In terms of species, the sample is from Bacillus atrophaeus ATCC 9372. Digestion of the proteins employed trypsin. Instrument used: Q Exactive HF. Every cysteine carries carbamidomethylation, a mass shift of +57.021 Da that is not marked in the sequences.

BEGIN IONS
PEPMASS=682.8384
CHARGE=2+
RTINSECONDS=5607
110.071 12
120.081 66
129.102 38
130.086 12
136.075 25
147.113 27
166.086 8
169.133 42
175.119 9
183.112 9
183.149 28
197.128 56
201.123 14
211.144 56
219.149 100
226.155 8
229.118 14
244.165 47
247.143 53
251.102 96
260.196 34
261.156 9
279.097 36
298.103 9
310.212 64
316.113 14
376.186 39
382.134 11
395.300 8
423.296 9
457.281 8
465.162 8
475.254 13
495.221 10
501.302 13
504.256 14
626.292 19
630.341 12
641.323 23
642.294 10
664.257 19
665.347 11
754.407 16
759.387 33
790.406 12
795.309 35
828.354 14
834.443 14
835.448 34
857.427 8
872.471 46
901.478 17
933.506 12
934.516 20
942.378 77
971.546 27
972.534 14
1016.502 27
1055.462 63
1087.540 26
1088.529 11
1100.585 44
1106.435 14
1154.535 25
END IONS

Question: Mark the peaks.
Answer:
F immonium	120.08
y1-H2O	129.10
y1-NH3	130.09
y1	147.11
a2	183.15
b2	211.14
y2	261.16
b3	310.21
a4	395.30
b4	423.30
int. PVIF	457.28
y10(2+)	626.29
y6	795.31
y7	942.38
y8	1055.46
y9	1154.54

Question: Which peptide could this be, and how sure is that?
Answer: LPVIFMCENNK
How sure: 99%
Likely co-fragmented peptide: DYADFLHEDLK (2+), giving y2 260.20, b2 279.10, b4 465.16, y5 641.32, y6 754.41, y7 901.48, y8 1016.50, y9 1087.54, b9 1106.44